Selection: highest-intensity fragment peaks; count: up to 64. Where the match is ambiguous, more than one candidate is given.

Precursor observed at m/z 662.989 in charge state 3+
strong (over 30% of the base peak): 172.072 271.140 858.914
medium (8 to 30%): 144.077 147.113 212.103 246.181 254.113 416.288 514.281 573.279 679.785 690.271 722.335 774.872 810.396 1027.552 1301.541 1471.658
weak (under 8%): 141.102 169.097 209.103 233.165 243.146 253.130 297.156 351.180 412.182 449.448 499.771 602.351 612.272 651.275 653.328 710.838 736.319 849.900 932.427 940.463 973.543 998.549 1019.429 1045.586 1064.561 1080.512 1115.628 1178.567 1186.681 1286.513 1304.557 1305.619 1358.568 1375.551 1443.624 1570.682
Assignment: NGVPAQDYDGPRDADGIVK (firm, 99%)
PTMs: none | Formula: C84H131N25O31 | Calculated monoisotopic mass: 1985.9443 Da | Cleavages seen: 10 of 18 | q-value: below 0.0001 | From protein: Protein disulfide-isomerase (pdi-3, G5ED07) | Residues: 103-121 | Taxon: Caenorhabditis elegans | Precursor neutral mass: 1985.945 Da | Order taken from the database: N1-G2, P4-A5, Y8-D9, G10-D13, A14-D15, G16-I17
Peak identities: y1 = 147.113; y2 = 246.181; y4 = 416.288; y6 = 602.351; y10 = 1027.552; y10^2+ = 514.281; y12^2+ = 653.328; y13^2+ = 710.838; y14^2+ = 774.872; y16^2+ = 858.914; b2 = 172.072; b3 = 271.140; y16-H2O^2+ = 849.900; b3-H2O = 253.130; b3-NH3 = 254.113; a2 = 144.077; a3 = 243.146; int(PA-CO) = 141.102; int(PA) = 169.097; int(PAQ) = 297.156; int(PAQD) = 412.182; int(PRDADG) = 612.272; int(PAQDYD) = 690.271

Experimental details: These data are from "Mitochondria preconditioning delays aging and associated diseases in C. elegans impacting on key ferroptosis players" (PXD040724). The sample originates from Caenorhabditis elegans. About 4000 worms per sample lysed with a TissueLyser II, in-solution tryptic digestion, micro-SPE clean-up, LC-MS/MS on a Q Exactive. Conditions of this sample: material: whole worms; extract: tryptic digest of worm lysate. Protein cleavage by trypsin. Source instrument: Q Exactive.